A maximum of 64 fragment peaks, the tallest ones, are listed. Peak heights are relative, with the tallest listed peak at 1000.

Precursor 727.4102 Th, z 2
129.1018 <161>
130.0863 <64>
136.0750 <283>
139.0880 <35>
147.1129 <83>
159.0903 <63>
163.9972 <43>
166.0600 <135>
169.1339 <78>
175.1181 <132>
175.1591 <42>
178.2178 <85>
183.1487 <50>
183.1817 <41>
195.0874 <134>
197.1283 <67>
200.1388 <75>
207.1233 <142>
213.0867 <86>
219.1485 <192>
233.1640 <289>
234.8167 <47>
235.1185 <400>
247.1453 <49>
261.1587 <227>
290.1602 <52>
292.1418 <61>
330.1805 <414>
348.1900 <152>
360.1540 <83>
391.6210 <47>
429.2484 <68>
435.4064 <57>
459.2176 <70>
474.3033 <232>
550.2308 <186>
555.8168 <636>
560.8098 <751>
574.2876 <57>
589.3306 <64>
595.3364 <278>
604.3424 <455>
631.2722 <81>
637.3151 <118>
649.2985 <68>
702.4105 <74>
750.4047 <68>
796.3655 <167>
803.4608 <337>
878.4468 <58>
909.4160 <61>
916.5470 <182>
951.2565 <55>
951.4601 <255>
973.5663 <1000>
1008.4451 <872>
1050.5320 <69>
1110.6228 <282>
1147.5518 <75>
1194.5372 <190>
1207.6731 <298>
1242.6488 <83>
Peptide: VFPHGITLDLVSR (prob. 0.99)
PTMs: none
Formula: C67H108N18O18
Calculated mass: 1452.8089 Da
Mass error: -2.1 ppm
Bonds covered: 9 of 12
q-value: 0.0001
From protein: Prolow-density lipoprotein receptor-related protein 1 (LRP1, Q07954)
Protein's organism: Homo sapiens
Specificity: one end was not made by the enzyme
Ion assignments:
129.1018 <161> = ?
130.0863 <64> = ?
136.0750 <283> = ?
139.0880 <35> = ?
147.1129 <83> = ?
159.0903 <63> = ?
163.9972 <43> = ?
166.0600 <135> = ?
169.1339 <78> = ?
175.1181 <132> = y1
175.1591 <42> = ?
178.2178 <85> = ?
183.1487 <50> = ?
183.1817 <41> = ?
195.0874 <134> = ?
197.1283 <67> = ?
200.1388 <75> = ?
207.1233 <142> = ?
213.0867 <86> = ?
219.1485 <192> = a2
233.1640 <289> = ?
234.8167 <47> = ?
235.1185 <400> = ?
247.1453 <49> = b2
261.1587 <227> = ?
290.1602 <52> = ?
292.1418 <61> = int(PHG)
330.1805 <414> = ?
348.1900 <152> = ?
360.1540 <83> = ?
391.6210 <47> = ?
429.2484 <68> = ?
435.4064 <57> = ?
459.2176 <70> = ?
474.3033 <232> = y4
550.2308 <186> = ?
555.8168 <636> = y10 2+
560.8098 <751> = ?
574.2876 <57> = ?
589.3306 <64> = y5
595.3364 <278> = y11-H2O 2+
604.3424 <455> = y11 2+
631.2722 <81> = ?
637.3151 <118> = ?
649.2985 <68> = ?
702.4105 <74> = y6
750.4047 <68> = ?
796.3655 <167> = ?
803.4608 <337> = y7
878.4468 <58> = ?
909.4160 <61> = ?
916.5470 <182> = y8
951.2565 <55> = ?
951.4601 <255> = ?
973.5663 <1000> = y9
1008.4451 <872> = ?
1050.5320 <69> = ?
1110.6228 <282> = y10
1147.5518 <75> = ?
1194.5372 <190> = ?
1207.6731 <298> = y11
1242.6488 <83> = ?

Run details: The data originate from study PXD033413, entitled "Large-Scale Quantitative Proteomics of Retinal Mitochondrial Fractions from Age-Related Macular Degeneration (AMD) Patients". Sample origin: Homo sapiens. Sample details: material: retinal pigment epithelium, organelle-enriched fraction; clinical group: no AMD (Minnesota Grading System stage 1). Proteolytic enzyme: trypsin. Spectra were acquired on Orbitrap Fusion Lumos.